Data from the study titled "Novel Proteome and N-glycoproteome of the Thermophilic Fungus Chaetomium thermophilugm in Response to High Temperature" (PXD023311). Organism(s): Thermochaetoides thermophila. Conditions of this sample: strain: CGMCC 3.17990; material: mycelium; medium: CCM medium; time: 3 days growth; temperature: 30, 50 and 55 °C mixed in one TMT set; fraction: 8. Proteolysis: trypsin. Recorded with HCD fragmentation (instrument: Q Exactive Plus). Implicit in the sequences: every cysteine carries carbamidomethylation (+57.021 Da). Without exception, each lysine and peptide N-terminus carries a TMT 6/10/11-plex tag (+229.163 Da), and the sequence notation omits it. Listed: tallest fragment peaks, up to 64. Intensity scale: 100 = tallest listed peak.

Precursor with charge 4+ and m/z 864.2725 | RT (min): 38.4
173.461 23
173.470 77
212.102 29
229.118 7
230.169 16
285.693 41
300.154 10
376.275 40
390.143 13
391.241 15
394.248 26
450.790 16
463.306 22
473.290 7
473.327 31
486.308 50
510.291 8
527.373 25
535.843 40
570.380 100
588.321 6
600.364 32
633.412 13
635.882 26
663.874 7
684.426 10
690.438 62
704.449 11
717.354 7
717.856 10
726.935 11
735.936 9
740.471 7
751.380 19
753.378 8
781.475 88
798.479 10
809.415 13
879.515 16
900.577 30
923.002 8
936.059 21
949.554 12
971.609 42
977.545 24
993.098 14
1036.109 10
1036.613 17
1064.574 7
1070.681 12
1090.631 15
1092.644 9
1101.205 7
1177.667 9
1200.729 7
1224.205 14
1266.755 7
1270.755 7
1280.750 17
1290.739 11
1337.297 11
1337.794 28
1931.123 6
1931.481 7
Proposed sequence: LIAYPIAVEALSLIYN[Deamidated]KDLLPNPPK, almost certain
Monoisotopic mass: 3453.0507 Da
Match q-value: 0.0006
Observed mass: 3453.061 Da
Stretches of unproven order: L1-A3, P5-I6, E9-A10, S12-L13, Y15-N16, K17-D18
Assigned peaks: 570.380 (y3), 781.475 (y5), 690.438 (b4), 971.609 (b7), 285.693 (y3 2+), 376.275 (y1), 473.327 (y2), 900.577 (b6), 212.102 (internal PN), 1337.794 (b20 2+ isotope), 527.373 (b3), 936.059 (y12 2+), 751.380 (internal YN[Deamidated]KD), 1280.750 (b19 2+), 1036.613 (y14 2+ isotope), 230.169 (whole tag), 879.515 (y11 2+), 391.241 (y5 2+), 1224.205 (b18 2+), 1070.681 (b8), 1337.297 (b20 2+), 684.426 (y4), 300.154 (internal AVE), 1036.109 (y14 2+), 1092.644 (y15 2+), 510.291 (internal PIAVE), 229.118 (internal VE), 1270.755 (b10), 740.471 (y9 2+), 473.290 (internal N[Deamidated]K), 588.321 (internal N[Deamidated]KD)